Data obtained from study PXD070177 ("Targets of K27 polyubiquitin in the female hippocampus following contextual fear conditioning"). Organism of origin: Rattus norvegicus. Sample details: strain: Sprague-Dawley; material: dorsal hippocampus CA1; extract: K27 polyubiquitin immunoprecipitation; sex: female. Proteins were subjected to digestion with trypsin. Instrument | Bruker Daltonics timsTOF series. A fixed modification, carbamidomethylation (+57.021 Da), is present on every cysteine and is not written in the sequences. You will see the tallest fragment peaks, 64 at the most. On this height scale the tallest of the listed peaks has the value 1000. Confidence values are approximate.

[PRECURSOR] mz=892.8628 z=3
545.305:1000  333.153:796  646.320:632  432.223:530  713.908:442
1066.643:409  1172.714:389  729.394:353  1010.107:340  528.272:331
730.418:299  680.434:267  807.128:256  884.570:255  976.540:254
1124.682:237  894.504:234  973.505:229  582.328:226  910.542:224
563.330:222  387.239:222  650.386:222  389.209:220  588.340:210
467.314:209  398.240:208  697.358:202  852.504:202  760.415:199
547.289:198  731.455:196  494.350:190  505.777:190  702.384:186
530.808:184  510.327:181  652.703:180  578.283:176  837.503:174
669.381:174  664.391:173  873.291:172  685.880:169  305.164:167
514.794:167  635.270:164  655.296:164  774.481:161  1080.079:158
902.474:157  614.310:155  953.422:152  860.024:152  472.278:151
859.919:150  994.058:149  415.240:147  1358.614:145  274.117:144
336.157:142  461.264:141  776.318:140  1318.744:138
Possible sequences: unknown
Neutral mass: 2675.567 Da